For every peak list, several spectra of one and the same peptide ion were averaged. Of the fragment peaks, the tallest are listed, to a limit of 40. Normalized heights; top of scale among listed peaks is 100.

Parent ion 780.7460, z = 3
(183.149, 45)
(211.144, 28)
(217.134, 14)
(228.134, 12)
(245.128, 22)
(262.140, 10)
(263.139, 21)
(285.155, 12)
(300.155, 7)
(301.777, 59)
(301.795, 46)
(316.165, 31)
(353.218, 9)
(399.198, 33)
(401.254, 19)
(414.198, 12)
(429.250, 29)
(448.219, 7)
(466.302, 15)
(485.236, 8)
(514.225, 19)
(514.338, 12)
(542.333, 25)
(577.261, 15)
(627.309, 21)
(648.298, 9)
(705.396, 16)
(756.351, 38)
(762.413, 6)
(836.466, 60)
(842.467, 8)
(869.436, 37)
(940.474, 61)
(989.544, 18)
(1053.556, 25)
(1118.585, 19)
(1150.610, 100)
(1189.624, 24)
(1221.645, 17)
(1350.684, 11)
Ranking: {"FPAIIYGGK[+43.0058]EAPLAIELDHDK": "99%"}
Calculated monoisotopic mass: 2339.2161 Da; Share of listed intensity explained: 64%; Cleavages seen: 17 of 20; Organism: Escherichia coli
Fragment matches:
internal-PL-CO: 183.15
internal-PL: 211.14
a2: 217.13
b2: 245.13
y2: 262.14
b3: 316.17
internal-APLA: 353.22
y3: 399.20
a4: 401.25
b4: 429.25
y4: 514.23
a5: 514.34
b5: 542.33
y5: 627.31
b6: 705.40
y6: 756.35
b7: 762.41
y7: 869.44
y8: 940.47
y9: 1053.56
y10: 1150.61
y11: 1221.65
y12: 1350.68

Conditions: The sample originates from Escherichia coli. MS/MS fragmentation: HCD.